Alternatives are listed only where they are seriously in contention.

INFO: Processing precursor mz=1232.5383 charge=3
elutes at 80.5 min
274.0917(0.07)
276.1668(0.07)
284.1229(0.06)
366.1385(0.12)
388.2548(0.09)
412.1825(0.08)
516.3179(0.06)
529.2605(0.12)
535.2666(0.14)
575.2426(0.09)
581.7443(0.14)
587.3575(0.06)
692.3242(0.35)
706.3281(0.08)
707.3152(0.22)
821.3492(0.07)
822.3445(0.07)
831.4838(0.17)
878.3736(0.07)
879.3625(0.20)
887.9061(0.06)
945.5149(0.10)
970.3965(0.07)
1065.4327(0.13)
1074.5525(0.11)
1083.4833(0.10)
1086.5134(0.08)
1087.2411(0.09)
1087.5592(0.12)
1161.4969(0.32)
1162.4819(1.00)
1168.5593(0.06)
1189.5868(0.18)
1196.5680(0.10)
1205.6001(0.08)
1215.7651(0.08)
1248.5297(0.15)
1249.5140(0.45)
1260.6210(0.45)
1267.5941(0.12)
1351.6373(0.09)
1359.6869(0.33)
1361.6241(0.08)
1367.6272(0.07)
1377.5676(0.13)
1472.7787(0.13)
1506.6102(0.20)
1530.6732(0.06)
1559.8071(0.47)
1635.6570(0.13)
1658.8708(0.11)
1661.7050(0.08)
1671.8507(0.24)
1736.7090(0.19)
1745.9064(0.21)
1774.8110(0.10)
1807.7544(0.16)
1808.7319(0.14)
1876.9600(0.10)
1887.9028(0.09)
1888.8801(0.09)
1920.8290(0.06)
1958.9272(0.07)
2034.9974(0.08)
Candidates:
- ADDKVYPGEQYTYMLLATEEQSPGEGDGN(+0.98)C(+57.02)VTR selected as M+1 (confidence 0.90)
Chemical formula: C156H236N40O60S2 | Share of listed intensity explained: 46% | Bonds covered: 19 of 32 | Organism: Homo sapiens | Residues the ladder does not order: A1-V5, P7-T12, G24-E25, G28-N29, C30-V31, T32-R33
Labelled peaks: y2 276.1668; y4 535.2666; y6 707.3152; y7 822.3445; y8 879.3625; y10 1065.4327; y11 1162.4819; y11(2+) 581.7443; y12 1249.5140; y13 1377.5676; y14 1506.6102; y15 1635.6570; y16 1736.7090; y17 1807.7544; y18 1920.8290; b5 529.2605; b6 692.3242; b12 1367.6272; b13 1530.6732; b14 1661.7050; b15 1774.8110; b15(2+) 887.9061; b16 1887.9028; b17 1958.9272; b4-H2O 412.1825; internal PGE 284.1229

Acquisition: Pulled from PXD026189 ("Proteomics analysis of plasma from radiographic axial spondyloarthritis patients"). The origin of the sample is Homo sapiens. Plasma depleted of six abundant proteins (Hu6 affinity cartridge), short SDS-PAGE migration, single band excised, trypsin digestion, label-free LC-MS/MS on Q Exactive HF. The sample: material: depleted plasma; treatment: adalimumab; clinical group: axial spondyloarthritis, non-responder. Protein cleavage by trypsin. The instrument used was Q Exactive HF.